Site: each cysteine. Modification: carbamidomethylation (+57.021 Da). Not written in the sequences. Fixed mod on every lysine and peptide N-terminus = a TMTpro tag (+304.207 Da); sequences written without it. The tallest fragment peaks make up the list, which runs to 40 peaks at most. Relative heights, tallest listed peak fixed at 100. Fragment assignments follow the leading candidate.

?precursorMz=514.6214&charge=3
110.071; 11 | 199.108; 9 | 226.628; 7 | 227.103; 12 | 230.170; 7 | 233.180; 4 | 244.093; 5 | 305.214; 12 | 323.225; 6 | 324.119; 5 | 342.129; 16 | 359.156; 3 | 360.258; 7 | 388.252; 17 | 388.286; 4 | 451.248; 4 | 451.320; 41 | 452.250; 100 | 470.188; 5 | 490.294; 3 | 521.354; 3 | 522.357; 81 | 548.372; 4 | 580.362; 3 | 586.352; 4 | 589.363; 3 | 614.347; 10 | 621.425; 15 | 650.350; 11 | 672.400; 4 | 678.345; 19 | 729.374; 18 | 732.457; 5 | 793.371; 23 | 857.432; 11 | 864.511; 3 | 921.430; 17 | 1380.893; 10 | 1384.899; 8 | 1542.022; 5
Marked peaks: 451.320 is y1 +K; 522.357 is y2 +A; 621.425 is y3 +V; 864.511 is y5 +DQ; 452.250 is b1 +M(ox); 678.345 is b3 +PE; 793.371 is b4 +D; 921.430 is b5 +Q; 732.457 is y4-NH3; 614.347 is b3-CH4SO; 729.374 is b4-CH4SO; 857.432 is b5-CH4SO; 650.350 is a3; 199.108 is internal PE-CO; 227.103 is internal PE; 244.093 is internal DQ; 324.119 is internal PED-H2O; 342.129 is internal PED; 470.188 is internal PEDQ; 305.214 is whole tag
Sequence: M(ox)PEDQVAK
Chance of being right: 0.99
Modifications: oxidation on M1
Error: +0.5 ppm
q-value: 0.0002
Protein: Neurofascin (Nfasc, P97685)
Location: 527-534
Precursor neutral mass: 1540.842 Da
Stretches of unproven order: P2-E3

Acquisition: Species of origin: Rattus norvegicus. Sample details: material: hippocampus; time: aged (70 weeks old at start); tmt mix: ethanol gavage and water gavage rats; fraction: 21. Protease used: trypsin. The mass spectrometer used for acquisition was Q Exactive HF.